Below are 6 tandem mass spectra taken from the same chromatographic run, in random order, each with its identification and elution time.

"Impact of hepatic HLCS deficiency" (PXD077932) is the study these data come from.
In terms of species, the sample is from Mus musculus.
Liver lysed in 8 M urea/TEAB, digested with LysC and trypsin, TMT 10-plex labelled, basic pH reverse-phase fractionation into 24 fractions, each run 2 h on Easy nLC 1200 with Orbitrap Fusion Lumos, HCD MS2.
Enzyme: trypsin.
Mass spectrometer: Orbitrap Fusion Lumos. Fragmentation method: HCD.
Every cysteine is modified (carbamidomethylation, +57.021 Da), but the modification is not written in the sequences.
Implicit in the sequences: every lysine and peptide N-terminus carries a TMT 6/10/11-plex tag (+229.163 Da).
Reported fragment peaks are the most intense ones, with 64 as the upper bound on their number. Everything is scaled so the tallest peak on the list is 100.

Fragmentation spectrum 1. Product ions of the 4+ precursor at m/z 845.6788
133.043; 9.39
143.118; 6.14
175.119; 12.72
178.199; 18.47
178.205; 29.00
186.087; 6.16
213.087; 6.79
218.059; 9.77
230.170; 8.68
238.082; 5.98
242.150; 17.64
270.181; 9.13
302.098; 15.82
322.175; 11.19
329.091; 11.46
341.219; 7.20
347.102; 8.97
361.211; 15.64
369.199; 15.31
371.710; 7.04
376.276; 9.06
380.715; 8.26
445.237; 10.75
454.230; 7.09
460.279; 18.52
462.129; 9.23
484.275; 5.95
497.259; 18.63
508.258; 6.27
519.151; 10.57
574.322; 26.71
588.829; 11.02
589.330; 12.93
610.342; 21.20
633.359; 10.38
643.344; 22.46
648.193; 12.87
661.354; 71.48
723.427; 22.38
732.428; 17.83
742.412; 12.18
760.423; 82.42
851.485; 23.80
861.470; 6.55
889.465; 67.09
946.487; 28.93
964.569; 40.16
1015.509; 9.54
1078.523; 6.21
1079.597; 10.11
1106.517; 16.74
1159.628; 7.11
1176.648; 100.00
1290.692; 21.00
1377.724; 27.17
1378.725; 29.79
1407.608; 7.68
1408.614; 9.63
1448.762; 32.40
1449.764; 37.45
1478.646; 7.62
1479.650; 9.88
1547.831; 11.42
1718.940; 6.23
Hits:
* MVNSVEGCADDALAGLVASNPDLQLLQGHR 0.99
Assigned peaks:
- y_1+, 175.119
- y_3+, 369.199
- y_4+, 497.259
- y_5+, 610.342
- y_6+, 723.427
- y_7+, 851.485
- y_8+, 964.569
- y_9+, 1079.597
- y_10+, 1176.648
- y_10++, 588.829
- y_11+, 1290.692
- y_12+, 1377.724
- y_13+, 1448.762
- y_14+, 1547.831
- b_1+, 361.211
- b_2+, 460.279
- b_3+, 574.322
- b_4+, 661.354
- b_5+, 760.423
- b_6+, 889.465
- b_7+, 946.487
- b_8+, 1106.517
- b_11+, 1407.608
- b_12+, 1478.646
- y_10-NH3+, 1159.628
- b_4-H2O+, 643.344
- b_5-H2O+, 742.412
- a_4+, 633.359
- a_5+, 732.428
- a_6+, 861.470
- a_8+, 1078.523
- int. QG, 186.087
- int. PD, 213.087
- int. GC, 218.059
- int. LQ, 242.150
- int. GLV, 270.181
- int. ADD, 302.098
- int. EGC-H2O, 329.091
- int. AGLV, 341.219
- int. EGC, 347.102
- int. PDLQ, 454.230
- int. CADD, 462.129
- C(cam) immonium, 133.043
- tag ion, 230.170
- y_10++ iso1, 589.330
- y_12+ iso1, 1378.725
- b_11+ iso1, 1408.614
- y_13+ iso1, 1449.764
- b_12+ iso1, 1479.650
RT (min): 69.3

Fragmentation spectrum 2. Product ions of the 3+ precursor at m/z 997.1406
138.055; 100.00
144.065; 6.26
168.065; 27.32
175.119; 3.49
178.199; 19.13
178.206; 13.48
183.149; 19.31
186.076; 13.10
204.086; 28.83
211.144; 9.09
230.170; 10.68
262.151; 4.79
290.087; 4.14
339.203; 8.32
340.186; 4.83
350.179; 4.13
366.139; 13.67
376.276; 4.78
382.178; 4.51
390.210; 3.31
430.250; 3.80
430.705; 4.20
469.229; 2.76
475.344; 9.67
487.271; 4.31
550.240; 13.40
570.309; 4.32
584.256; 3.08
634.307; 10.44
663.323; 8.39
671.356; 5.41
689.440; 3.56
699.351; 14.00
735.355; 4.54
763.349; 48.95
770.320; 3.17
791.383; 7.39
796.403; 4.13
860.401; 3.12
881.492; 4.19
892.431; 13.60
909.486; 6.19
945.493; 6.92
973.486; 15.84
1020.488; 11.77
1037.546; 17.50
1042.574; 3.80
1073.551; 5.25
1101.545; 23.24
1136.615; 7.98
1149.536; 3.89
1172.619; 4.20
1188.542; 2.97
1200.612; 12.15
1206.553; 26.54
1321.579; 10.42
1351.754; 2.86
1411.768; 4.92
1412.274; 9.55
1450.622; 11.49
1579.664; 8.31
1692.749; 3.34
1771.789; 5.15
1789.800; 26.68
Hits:
* AEGM[+15.9949]EPIQVPLEEDGEQTQICQSR 0.99
Assigned peaks:
- y_1+, 175.119
- y_2+, 262.151
- y_3+, 390.210
- y_4+, 550.240
- y_5+, 663.323
- y_6+, 791.383
- y_7+, 892.431
- y_8+, 1020.488
- y_9+, 1149.536
- y_10+, 1206.553
- y_11+, 1321.579
- y_12+, 1450.622
- y_13+, 1579.664
- y_14+, 1692.749
- y_15+, 1789.800
- b_2+, 430.250
- b_3+, 487.271
- b_4+, 634.307
- b_5+, 763.349
- b_6+, 860.401
- b_7+, 973.486
- b_8+, 1101.545
- b_9+, 1200.612
- y_10-H2O+, 1188.542
- y_15-H2O+, 1771.789
- b_4-CH4SO+, 570.309
- b_5-CH4SO+, 699.351
- b_6-CH4SO+, 796.403
- b_7-CH4SO+, 909.486
- b_8-CH4SO+, 1037.546
- b_9-CH4SO+, 1136.615
- a_5+, 735.355
- a_7+, 945.493
- a_8+, 1073.551
- a_9+, 1172.619
- int. PI-CO, 183.149
- int. PI, 211.144
- int. PIQ, 339.203
- int. EPI, 340.186
- int. PLEE, 469.229
- int. PLEED, 584.256
- tag ion, 230.170
RT (min): 43.5

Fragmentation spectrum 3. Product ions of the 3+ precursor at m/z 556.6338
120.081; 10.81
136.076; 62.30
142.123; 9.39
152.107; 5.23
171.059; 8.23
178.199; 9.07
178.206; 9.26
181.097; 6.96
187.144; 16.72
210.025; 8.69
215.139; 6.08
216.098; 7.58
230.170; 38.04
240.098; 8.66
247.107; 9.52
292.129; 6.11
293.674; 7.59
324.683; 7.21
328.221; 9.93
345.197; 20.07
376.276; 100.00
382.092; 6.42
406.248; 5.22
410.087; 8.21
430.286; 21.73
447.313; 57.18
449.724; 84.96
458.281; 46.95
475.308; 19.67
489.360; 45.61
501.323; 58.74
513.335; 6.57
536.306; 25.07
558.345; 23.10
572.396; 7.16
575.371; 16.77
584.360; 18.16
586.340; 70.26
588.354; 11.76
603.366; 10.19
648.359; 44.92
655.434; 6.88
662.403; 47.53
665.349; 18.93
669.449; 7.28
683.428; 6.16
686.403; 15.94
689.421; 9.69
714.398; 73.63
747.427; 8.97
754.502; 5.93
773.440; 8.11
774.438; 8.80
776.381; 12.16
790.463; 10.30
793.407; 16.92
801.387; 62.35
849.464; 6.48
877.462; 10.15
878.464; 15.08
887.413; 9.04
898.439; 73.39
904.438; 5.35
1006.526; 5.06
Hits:
* SLAM[+15.9949]VQQECK 0.99
Assigned peaks:
- y_1+, 376.276
- y_2+, 536.306
- y_3+, 665.349
- y_4+, 793.407
- b_2+, 430.286
- b_3+, 501.323
- b_4+, 648.359
- b_5+, 747.427
- y_4-NH3+, 776.381
- y_5-NH3+, 904.438
- b_4-CH4SO+, 584.360
- b_5-CH4SO+, 683.428
- tag ion, 230.170
Another precursor seems to contribute: DLQQYQSQAK, 3+, precursor 556.31. Ions: y_2+ 447.313, b_2+ 458.281, y_3+ 575.371, b_3+ 586.340, y_4+ 662.403, b_4+ 714.398, y_5+ 790.463, b_5+ 877.462
RT (min): 28.3

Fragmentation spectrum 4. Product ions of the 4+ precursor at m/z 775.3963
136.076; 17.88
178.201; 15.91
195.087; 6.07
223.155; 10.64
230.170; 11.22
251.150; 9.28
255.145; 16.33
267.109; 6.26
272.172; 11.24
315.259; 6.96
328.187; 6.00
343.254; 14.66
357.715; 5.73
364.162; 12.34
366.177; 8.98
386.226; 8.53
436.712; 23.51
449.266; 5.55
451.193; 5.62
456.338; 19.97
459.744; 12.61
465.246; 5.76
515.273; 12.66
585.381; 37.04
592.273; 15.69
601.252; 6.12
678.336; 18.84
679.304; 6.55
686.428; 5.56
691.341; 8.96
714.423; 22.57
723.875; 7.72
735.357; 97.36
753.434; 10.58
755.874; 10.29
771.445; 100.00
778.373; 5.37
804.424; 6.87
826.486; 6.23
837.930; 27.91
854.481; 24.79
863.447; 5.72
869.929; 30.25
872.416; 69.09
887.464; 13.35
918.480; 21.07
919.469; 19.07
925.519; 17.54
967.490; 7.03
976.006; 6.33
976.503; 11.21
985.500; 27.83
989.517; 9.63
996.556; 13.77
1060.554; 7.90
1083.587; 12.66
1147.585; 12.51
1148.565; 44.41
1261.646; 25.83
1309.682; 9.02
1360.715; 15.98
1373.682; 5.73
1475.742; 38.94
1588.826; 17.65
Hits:
* ILEEGM[+15.9949]AASPEHIDVIYLHGYGWPR 0.99
Assigned peaks:
- y_2+, 272.172
- y_4+, 515.273
- y_5+, 678.336
- y_6+, 735.357
- y_7+, 872.416
- y_7++, 436.712
- y_8+, 985.500
- y_9+, 1148.565
- y_10+, 1261.646
- y_11+, 1360.715
- y_12+, 1475.742
- y_13+, 1588.826
- y_14++, 863.447
- y_16++, 976.503
- b_1+, 343.254
- b_2+, 456.338
- b_3+, 585.381
- b_4+, 714.423
- b_5+, 771.445
- b_6+, 918.480
- b_7+, 989.517
- b_8+, 1060.554
- b_9+, 1147.585
- b_11+, 1373.682
- b_12++, 755.874
- b_14++, 869.929
- b_15++, 919.469
- b_16++, 976.006
- y_2-NH3+, 255.145
- y_16-H2O++, 967.490
- b_5-H2O+, 753.434
- b_6-CH4SO+, 854.481
- b_7-CH4SO+, 925.519
- b_8-CH4SO+, 996.556
- b_9-CH4SO+, 1083.587
- b_11-CH4SO+, 1309.682
- a_1+, 315.259
- a_4+, 686.428
- int. HG, 195.087
- int. HI-CO, 223.155
- int. HI, 251.150
- int. EH, 267.109
- int. IDV, 328.187
- int. PEH, 364.162
- int. HID, 366.177
- int. SPEH, 451.193
- int. HIDV, 465.246
- int. PEHID, 592.273
- int. PEHIDV, 691.341
- Y immonium, 136.076
- tag ion, 230.170
RT (min): 56.9

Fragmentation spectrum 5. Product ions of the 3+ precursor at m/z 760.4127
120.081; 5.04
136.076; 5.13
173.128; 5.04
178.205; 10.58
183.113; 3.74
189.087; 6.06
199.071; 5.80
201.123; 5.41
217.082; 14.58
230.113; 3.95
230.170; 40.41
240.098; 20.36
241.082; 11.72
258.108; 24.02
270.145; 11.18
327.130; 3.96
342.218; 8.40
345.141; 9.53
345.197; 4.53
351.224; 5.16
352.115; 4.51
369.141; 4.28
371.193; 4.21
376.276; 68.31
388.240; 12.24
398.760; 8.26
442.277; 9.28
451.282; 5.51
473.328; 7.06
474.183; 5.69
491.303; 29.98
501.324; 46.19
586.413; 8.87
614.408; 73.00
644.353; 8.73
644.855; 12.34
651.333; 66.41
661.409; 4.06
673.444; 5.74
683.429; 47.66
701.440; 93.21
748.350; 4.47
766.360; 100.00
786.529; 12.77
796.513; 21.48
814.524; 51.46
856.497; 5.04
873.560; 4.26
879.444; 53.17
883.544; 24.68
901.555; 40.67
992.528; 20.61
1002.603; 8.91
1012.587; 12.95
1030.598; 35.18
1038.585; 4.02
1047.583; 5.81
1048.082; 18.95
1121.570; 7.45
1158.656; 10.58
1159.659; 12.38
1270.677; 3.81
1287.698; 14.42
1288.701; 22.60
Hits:
* GTLLSLSEQELLDCDK 0.99
Assigned peaks:
- y_1+, 376.276
- y_2+, 491.303
- y_3+, 651.333
- y_4+, 766.360
- y_5+, 879.444
- y_6+, 992.528
- y_7+, 1121.570
- b_2+, 388.240
- b_3+, 501.324
- b_4+, 614.408
- b_5+, 701.440
- b_6+, 814.524
- b_7+, 901.555
- b_8+, 1030.598
- b_9+, 1158.656
- b_10+, 1287.698
- y_4-H2O+, 748.350
- b_5-H2O+, 683.429
- b_6-H2O+, 796.513
- b_7-H2O+, 883.544
- b_8-H2O+, 1012.587
- b_10-NH3+, 1270.677
- a_3+, 473.328
- a_4+, 586.413
- a_5+, 673.444
- a_6+, 786.529
- a_7+, 873.560
- a_8+, 1002.603
- int. LS-CO, 173.128
- int. LS-H2O, 183.113
- int. SE-CO, 189.087
- int. SE-H2O, 199.071
- int. LS, 201.123
- int. SE, 217.082
- int. EQ-CO, 230.113
- int. EQ-H2O, 240.098
- int. EQ, 258.108
- int. SEQ-H2O, 327.130
- int. SEQ, 345.141
- int. QEL, 371.193
- int. SEQE, 474.183
- tag ion, 230.170
- b_9+ iso1, 1159.659
- b_10+ iso1, 1288.701
RT (min): 61.2

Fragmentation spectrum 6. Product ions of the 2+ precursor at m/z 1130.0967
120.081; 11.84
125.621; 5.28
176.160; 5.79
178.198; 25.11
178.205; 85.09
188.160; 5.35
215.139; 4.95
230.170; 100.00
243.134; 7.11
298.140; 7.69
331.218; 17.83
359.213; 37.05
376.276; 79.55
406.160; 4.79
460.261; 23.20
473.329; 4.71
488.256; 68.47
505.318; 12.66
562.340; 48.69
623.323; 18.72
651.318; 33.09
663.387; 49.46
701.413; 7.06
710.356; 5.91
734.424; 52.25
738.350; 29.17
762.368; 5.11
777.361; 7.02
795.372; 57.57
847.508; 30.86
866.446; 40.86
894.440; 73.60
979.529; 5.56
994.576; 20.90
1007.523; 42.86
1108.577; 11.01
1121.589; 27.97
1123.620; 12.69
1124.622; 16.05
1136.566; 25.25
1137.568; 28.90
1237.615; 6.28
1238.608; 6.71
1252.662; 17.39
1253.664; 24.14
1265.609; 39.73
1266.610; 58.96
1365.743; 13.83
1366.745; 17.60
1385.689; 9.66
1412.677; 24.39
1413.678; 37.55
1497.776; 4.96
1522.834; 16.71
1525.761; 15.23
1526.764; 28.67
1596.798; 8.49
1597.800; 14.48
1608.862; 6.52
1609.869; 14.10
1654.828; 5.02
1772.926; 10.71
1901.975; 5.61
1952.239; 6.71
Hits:
* EEYSGVIEEFLATGEK 0.99
Assigned peaks:
- y_1+, 376.276
- y_2+, 505.318
- y_3+, 562.340
- y_4+, 663.387
- y_5+, 734.424
- y_6+, 847.508
- y_7+, 994.576
- y_8+, 1123.620
- y_9+, 1252.662
- y_10+, 1365.743
- y_13+, 1608.862
- b_1+, 359.213
- b_2+, 488.256
- b_3+, 651.318
- b_4+, 738.350
- b_5+, 795.372
- b_6+, 894.440
- b_7+, 1007.523
- b_8+, 1136.566
- b_9+, 1265.609
- b_10+, 1412.677
- b_11+, 1525.761
- b_12+, 1596.798
- b_5-H2O+, 777.361
- a_1+, 331.218
- a_2+, 460.261
- a_3+, 623.323
- a_4+, 710.356
- a_6+, 866.446
- a_7+, 979.529
- a_8+, 1108.577
- a_9+, 1237.615
- a_11+, 1497.776
- prec-NH3++, 1121.589
- int. IE-CO, 215.139
- int. IE, 243.134
- int. EEF, 406.160
- F immonium, 120.081
- tag ion, 230.170
- y_8+ iso1, 1124.622
- b_8+ iso1, 1137.568
- a_9+ iso1, 1238.608
- y_9+ iso1, 1253.664
- b_9+ iso1, 1266.610
- y_10+ iso1, 1366.745
- b_10+ iso1, 1413.678
- b_12+ iso1, 1597.800
RT (min): 67.9